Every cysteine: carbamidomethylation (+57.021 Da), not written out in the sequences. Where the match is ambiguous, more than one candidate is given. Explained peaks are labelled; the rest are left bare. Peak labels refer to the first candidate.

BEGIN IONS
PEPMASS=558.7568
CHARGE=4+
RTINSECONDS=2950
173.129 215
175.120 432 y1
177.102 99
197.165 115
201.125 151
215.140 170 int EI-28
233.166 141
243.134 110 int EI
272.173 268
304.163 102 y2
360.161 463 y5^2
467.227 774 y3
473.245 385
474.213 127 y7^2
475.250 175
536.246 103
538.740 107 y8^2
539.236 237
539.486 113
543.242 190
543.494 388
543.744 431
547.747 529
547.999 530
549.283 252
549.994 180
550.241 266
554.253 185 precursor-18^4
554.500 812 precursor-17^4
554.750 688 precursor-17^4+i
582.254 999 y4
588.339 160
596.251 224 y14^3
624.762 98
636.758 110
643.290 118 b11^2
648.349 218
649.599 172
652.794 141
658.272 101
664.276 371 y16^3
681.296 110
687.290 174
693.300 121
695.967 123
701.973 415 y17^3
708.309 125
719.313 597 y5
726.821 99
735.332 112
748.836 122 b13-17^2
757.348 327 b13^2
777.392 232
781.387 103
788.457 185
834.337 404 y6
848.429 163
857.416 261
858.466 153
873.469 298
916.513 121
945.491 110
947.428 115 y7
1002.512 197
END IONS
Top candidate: KLGFTQSQIDEIDHDYER and a calcium ion in place of two protons (+37.947 Da), position not fixed by the fragments (0.90)
From protein: Receptor-interacting serine/threonine-protein kinase 1 (RIPK1, Q13546)

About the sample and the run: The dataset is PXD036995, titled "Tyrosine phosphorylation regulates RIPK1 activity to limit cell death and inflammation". The biological source of the sample is Homo sapiens. The study asks how tyrosine phosphorylation of RIPK1 regulates TNF-induced cell death and inflammation. For the proteomics part, Flag-tagged human RIPK1 was overexpressed in HEK293T cells and immunoprecipitated to identify associated proteins, including candidate kinases, by LC-MS/MS of excised gel bands. Sample conditions: strain: HEK293T; material: cells; genotype: overexpression of Flag-tagged human RIPK1; treatment: anti-Flag pull-down of Flag-RIPK1; extract: anti-Flag immunoprecipitate, in-gel tryptic digest. Proteolysis was carried out with trypsin. Mass spectrometer Orbitrap Fusion, fragmentation HCD.